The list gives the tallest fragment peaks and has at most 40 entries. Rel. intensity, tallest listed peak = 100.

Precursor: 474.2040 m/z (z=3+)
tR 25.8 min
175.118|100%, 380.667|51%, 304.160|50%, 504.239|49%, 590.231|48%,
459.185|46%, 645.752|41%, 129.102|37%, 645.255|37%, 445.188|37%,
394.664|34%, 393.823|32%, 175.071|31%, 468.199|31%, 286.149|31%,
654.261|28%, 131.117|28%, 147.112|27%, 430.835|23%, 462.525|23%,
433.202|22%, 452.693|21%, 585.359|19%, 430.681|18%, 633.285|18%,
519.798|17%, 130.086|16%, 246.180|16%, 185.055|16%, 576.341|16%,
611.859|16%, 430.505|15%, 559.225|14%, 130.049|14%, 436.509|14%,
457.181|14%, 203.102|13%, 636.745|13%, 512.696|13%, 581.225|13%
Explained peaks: y1 (175.118), y2-H2O (286.149), y2 (304.160), y9+++ (393.823), b6++ (394.664), y3 (433.202), y10+++ (436.509), b7++ (459.185), prec-H2O+++ (468.199), y4 (504.239), y8-H2O++ (512.696), b9++ (559.225), y9-H2O++ (581.225), y9++ (590.231), y5 (633.285), y10-H2O++ (645.255), y10-NH3++ (645.752), y10++ (654.261)
Putative IDs: {"IQHELEEAEER plus a calcium ion in place of two protons (+37.947 Da), site not determined": 0.45, "LQHELEEAEER + a calcium ion in place of two protons (+37.947 Da) (site open)": 0.45}

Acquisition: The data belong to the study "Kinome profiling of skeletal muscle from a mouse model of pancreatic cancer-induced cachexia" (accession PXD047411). Species of origin: Mus musculus. The sample: strain: C57BL/6J; material: quadriceps muscle; extract: multiplexed kinase inhibitor bead enrichment. The enzyme used for digestion was trypsin. MS instrument: Q Exactive HF | fragmentation: HCD.